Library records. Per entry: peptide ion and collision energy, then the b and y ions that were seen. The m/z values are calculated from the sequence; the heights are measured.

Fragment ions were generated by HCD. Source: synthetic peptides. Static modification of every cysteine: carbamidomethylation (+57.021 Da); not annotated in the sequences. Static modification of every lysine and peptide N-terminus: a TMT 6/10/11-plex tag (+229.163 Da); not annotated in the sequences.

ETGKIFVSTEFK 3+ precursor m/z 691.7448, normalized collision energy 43
359.213   79.0 b1
376.276   100.0 y1
437.774   85.0 b4(2+)
460.260   24.0 b2
494.316   76.0 b5(2+)
517.282   18.0 b3
523.344   82.0 y2
567.850   89.0 b6(2+)
617.384   34.0 b7(2+)
652.387   29.0 y3
660.900   24.0 b8(2+)
711.424   8.0 b9(2+)
753.434   28.0 y4
775.945   18.0 b10(2+)
807.487   5.0 y10(2+)
840.466   62.0 y5
849.479   5.0 b11(2+)
858.011   8.0 y11(2+)
874.540   15.0 b4
939.535   24.0 y6
987.624   10.0 b5
1086.603   21.0 y7
1134.692   10.0 b6
1199.687   8.0 y8
1233.761   3.0 b7
1320.793   2.0 b8

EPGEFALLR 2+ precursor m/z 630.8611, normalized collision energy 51
175.119   100.0 y1
288.203   13.0 y2
359.213   99.0 b1
401.287   6.0 y3
472.324   6.0 y4
513.287   24.0 b3
619.393   12.0 y5
642.330   98.0 b4
748.435   1.0 y6
789.398   30.0 b5
805.457   5.0 y7
860.435   8.0 b6
902.509   14.0 y8

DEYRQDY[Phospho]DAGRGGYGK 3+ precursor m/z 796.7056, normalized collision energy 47
345.197   100.0 b1
376.276   26.0 y1
397.206   7.0 b4(2+)
433.297   62.0 y2
462.267   7.0 y7(2+)
474.240   68.0 b2
497.785   74.0 y8(2+)
518.748   16.0 b6(2+)
596.361   23.0 y3
637.303   60.0 b3
653.382   18.0 y4
710.403   55.0 y5
793.404   12.0 b4
994.563   9.0 y8
1036.490   17.0 b6

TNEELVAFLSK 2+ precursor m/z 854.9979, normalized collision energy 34
331.218   47.0 b1
376.276   70.0 y1
445.261   24.0 b2
463.308   100.0 y2
574.303   47.0 b3
576.392   56.0 y3
703.346   85.0 b4
723.460   63.0 y4
794.497   98.0 y5
816.430   94.0 b5
893.566   43.0 y6
915.498   76.0 b6
986.536   57.0 b7
1006.650   26.0 y7
1133.604   30.0 b8
1135.692   18.0 y8
1246.688   20.0 b9
1264.735   6.0 y9
1333.720   5.0 b10
1378.778   12.0 y10